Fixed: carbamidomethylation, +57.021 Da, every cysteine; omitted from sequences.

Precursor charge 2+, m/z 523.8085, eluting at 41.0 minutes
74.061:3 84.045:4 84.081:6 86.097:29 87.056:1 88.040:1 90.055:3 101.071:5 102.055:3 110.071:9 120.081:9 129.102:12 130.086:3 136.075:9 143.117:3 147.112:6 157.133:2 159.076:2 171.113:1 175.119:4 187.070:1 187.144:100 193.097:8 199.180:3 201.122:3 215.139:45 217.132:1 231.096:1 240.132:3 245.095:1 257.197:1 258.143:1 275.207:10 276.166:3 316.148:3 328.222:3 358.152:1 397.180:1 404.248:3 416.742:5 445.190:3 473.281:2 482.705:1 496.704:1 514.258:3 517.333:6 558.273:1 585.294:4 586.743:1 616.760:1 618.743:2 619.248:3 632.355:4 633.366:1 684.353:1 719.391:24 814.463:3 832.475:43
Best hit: TLLSDIEKK
Certainty: high
Mods: none; Precursor error: +0.5 ppm; Cleavages seen: 8 of 8; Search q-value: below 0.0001; Protein: Stress-induced-phosphoprotein 1 (100119701, A0A7M7G5E0); Protein positions: 346-354; Residues whose order the peaks leave open: none
Marked peaks:
74.061 3 a1
84.045 4 immonium E-H2O
84.081 6 immonium K-NH3
86.097 29 immonium L/I
87.056 1 ?
88.040 1 immonium D
90.055 3 ?
101.071 5 ?
102.055 3 immonium E
110.071 9 ?
120.081 9 ?
129.102 12 y1-H2O
130.086 3 y1-NH3
136.075 9 ?
143.117 3 ?
147.112 6 y1
157.133 2 ?
159.076 2 ?
171.113 1 ?
175.119 4 ?
187.070 1 ?
187.144 100 a2
193.097 8 ?
199.180 3 ?
201.122 3 int LS
215.139 45 b2
217.132 1 ?
231.096 1 ?
240.132 3 int EK-H2O
245.095 1 ?
257.197 1 y2-H2O
258.143 1 int EK
275.207 10 y2
276.166 3 ?
316.148 3 int LSD
328.222 3 b3
358.152 1 ?
397.180 1 ?
404.248 3 y3
416.742 5 y7++
445.190 3 int SDIE
473.281 2 y8++
482.705 1 ?
496.704 1 ?
514.258 3 ?
517.333 6 y4
558.273 1 ?
585.294 4 ?
586.743 1 ?
616.760 1 ?
618.743 2 ?
619.248 3 ?
632.355 4 y5
633.366 1 ?
684.353 1 ?
719.391 24 y6
814.463 3 y7-H2O
832.475 43 y7

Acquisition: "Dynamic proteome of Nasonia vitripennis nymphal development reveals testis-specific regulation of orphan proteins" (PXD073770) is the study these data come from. organism=Nasonia vitripennis. Proteins were proteolysed with trypsin. The instrument used was Q Exactive HF.